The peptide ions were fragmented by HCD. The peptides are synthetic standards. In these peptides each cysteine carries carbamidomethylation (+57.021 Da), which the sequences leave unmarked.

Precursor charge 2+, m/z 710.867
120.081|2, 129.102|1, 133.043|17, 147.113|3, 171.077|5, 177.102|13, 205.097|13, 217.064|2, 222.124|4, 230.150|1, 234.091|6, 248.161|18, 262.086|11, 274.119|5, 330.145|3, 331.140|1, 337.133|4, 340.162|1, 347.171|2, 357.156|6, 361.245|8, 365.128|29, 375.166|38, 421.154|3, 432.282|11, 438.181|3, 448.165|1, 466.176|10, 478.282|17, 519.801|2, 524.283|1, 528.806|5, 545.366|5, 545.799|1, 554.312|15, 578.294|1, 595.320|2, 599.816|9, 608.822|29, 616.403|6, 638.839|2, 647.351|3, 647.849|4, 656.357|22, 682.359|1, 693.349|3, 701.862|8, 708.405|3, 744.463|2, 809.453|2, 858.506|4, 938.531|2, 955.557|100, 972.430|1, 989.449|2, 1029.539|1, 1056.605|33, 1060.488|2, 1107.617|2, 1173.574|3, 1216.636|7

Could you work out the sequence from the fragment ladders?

The precursor at m/z 710.867 with charge 2+ has a neutral mass of 1419.719 Da.

y ladder (C-terminus first), start = water + proton (19.018):
y1 147.113: +128.095 = K
y2 248.161: +101.048 = T
y3 361.245: +113.084 = L/I
y4 432.282: +71.037 = A
y5 545.366: +113.084 = L/I
y6 616.403: +71.037 = A
y7 744.463: +128.060 = Q
y8 858.506: +114.043 = N
y9 955.557: +97.051 = P
y10 1056.605: +101.048 = T
y11 1216.636: +160.031 = C(+57.02)
Subtracting the last y ion from MH+: 204.09 = a gap that may be F + G (this step gives no order)

Series: b; read from: N-terminus; start: a proton (1.007):
b2 205.097: +204.090 = a gap that may be F + G (this step gives no order)
b3 365.128: +160.031 = C(+57.02)
b4 466.176: +101.048 = T
b ion 989.449: +523.273 = residues not identified by this step
b ion 1060.488: +71.039 = A
b ion 1173.574: +113.086 = L/I
Difference between MH+ less water and the last b ion: 229.14 = a gap that may be K + T (this step gives no order)

Reading, N- to C-terminus: <204.090>CTPNQALALTK (unresolved stretches are given as masses). Each L may be isoleucine.

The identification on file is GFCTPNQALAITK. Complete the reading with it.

The gap of 204.090 is GF, calculated 204.090.
Total: 1419.718 Da calculated, 1419.719 Da from the precursor.

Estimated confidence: firm
What each peak is: 120.081 = F immonium, 129.102 = y1-H2O, 133.043 = C(cam) immonium, 147.113 = y1, 177.102 = a2, 205.097 = b2, 230.150 = y2-H2O, 234.091 = internal-CT-CO, 248.161 = y2, 262.086 = internal-CT, 337.133 = a3, 340.162 = internal-PNQ, 361.245 = y3, 365.128 = b3, 432.282 = y4, 438.181 = a4, 448.165 = b4-H2O, 466.176 = b4, 478.282 = y9²⁺, 519.801 = y10-H2O²⁺, 524.283 = internal-PNQAL, 528.806 = y10²⁺, 545.366 = y5, 595.320 = internal-PNQALA, 599.816 = y11-H2O²⁺, 608.822 = y11²⁺, 616.403 = y6, 682.359 = y12²⁺, 701.862 = prec-H2O²⁺, 744.463 = y7, 858.506 = y8, 938.531 = y9-NH3, 955.557 = y9, 972.430 = b9-NH3, 989.449 = b9, 1056.605 = y10, 1060.488 = b10, 1173.574 = b11, 1216.636 = y11